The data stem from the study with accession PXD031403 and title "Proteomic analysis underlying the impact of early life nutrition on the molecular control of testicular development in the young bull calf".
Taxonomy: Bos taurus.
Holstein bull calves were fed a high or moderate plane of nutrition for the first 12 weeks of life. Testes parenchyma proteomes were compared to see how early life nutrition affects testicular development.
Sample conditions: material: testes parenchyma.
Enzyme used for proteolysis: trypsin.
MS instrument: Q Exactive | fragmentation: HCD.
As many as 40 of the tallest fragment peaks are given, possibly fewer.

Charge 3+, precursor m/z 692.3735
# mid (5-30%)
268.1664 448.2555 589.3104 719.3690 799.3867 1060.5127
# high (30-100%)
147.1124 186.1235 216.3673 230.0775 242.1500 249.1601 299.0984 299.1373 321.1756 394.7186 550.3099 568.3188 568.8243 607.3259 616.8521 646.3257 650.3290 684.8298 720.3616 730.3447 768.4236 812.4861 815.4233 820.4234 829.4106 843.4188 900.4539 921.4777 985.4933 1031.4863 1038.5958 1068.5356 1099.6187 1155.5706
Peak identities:
y1 147.1124
y8 812.4861
y10 1038.5958
y11²⁺ 568.3188
y12²⁺ 616.8521
b6 730.3447
b7 843.4188
b17²⁺ 921.4777
a7 815.4233
y11²⁺ iso1 568.8243
ID: EVERDTIPPPEPALSPLSK
P(correct): 0.90
Modified residues: none
Elemental formula: C92H151N23O31
Calculated mass: 2074.0946 Da
Share of listed intensity explained: 32%
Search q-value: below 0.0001
Source protein: Cordon-bleu WH2 repeat protein like 1 (COBLL1, A0A3Q1NNE9)
Residues: 980-998
Taxon: Bos taurus
Order not fixed by the main ion series: E1-T6, P10-E11, P12-L17
Probable second peptide in the scan: NDSFTTC[Carbamidomethyl]IELGK/2 at m/z 692.83, with b2 230.0775, y6 719.3690, y7 820.4234, y9 1068.5356, y10 1155.5706